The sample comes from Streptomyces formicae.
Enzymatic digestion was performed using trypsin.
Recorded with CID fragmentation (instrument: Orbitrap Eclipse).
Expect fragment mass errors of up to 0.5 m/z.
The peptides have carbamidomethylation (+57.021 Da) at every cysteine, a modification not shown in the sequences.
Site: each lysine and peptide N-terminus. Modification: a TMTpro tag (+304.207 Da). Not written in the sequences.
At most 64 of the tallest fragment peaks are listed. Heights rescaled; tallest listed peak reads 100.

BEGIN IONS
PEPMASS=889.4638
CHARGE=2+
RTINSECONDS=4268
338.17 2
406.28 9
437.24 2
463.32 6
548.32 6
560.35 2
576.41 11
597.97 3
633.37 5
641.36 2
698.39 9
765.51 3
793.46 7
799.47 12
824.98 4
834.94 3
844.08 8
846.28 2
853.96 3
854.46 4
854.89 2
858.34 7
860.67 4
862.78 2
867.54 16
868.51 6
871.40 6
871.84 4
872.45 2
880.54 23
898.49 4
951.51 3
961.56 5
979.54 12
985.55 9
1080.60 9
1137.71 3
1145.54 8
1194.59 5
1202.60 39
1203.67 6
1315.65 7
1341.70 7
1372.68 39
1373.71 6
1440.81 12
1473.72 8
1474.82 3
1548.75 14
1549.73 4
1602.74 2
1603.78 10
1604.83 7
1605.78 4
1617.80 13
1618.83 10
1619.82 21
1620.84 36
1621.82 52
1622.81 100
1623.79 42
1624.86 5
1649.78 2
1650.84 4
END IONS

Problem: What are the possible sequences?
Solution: TGLGCSVTGGFVYR
Chance of being right: 99%

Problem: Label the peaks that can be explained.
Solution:
1372.68: y13
1202.60: y11
799.47: y7
979.54: b7
1440.81: b12
576.41: b3
1603.78: b13
1080.60: b8
985.55: y9
406.28: b1
698.39: y6
1145.54: y10
1315.65: y12
793.46: b5
1341.70: b11
1604.83: b13 iso1
548.32: a3
1203.67: y11 iso1
1373.71: y13 iso1
463.32: b2
1194.59: b10
961.56: b7-H2O
633.37: b4
898.49: y8
1137.71: b9
951.51: a7
765.51: a5
641.36: y5
437.24: y3
338.17: y2

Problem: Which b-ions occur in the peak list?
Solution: b1, b2, b3, b4, b5, b7, b8, b9, b10, b11, b12 and b13.

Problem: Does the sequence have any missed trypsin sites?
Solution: Zero missed sites.